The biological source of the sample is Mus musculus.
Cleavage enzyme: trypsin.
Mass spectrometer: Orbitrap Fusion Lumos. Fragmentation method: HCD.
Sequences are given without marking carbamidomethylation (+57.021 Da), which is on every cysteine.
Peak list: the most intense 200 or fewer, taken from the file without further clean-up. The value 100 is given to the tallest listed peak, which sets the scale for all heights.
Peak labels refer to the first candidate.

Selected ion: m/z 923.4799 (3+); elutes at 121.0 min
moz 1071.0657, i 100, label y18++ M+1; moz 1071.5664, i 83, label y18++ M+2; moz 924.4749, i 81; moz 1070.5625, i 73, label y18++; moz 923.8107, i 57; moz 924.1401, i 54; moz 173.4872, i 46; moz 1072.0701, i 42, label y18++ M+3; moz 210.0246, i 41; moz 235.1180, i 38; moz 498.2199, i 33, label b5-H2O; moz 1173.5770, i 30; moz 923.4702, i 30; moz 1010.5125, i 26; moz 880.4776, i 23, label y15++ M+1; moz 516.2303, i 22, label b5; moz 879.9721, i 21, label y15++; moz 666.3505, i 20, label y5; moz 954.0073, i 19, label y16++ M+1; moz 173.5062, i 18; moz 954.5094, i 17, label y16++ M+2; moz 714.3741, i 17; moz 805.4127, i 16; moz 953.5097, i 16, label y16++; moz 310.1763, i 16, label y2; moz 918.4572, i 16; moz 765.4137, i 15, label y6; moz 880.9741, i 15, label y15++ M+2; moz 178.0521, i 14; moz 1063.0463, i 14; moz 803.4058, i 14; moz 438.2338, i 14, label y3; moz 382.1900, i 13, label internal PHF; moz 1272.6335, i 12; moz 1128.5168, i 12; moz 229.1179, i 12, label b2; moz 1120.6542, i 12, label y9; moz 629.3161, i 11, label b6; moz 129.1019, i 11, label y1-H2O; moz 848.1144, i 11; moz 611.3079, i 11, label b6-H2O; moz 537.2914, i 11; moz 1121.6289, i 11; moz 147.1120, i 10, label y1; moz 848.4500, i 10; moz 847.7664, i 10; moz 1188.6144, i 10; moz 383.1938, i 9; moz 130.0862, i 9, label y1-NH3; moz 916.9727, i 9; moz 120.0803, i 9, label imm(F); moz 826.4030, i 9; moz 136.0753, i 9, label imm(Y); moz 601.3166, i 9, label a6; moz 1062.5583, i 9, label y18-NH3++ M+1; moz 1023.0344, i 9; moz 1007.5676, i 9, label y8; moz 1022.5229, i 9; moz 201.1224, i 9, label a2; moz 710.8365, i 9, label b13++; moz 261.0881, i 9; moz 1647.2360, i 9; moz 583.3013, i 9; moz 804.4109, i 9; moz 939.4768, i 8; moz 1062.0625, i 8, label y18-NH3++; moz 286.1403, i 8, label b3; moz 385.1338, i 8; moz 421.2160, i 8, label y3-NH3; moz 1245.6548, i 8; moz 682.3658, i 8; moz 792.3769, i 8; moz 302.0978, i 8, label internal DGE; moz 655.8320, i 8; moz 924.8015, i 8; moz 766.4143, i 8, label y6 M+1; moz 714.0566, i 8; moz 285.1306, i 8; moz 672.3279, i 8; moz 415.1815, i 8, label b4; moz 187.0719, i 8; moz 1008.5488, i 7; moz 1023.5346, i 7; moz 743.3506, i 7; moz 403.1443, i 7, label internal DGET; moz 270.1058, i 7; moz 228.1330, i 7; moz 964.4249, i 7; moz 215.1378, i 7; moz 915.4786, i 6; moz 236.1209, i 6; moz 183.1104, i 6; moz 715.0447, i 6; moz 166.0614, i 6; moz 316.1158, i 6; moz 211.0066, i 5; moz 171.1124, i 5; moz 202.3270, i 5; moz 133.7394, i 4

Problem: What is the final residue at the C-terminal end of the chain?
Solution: Lysine, symbol K.

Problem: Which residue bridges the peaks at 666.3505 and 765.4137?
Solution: Difference 99.0632, in line with valine (V) (residue mass 99.0684).

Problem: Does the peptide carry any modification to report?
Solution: No modifications to list.

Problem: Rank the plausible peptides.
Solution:
  LDGETIPHFPANQEVLNKVEVQYK (almost certain, 99%)

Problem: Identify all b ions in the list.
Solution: b2, b3, b4, b5, b6 and b13.

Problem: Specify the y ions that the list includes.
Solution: y1, y2, y3, y5, y6, y8, y9, y15, y16 and y18.

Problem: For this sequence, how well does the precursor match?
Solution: The m/z should be 923.4800 in theory, so the error is -0.1 ppm.

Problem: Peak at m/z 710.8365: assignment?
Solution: That's b13++ at m/z 710.8365, in other words the first 13 residues (LDGETIPHFPANQ), charge 2+.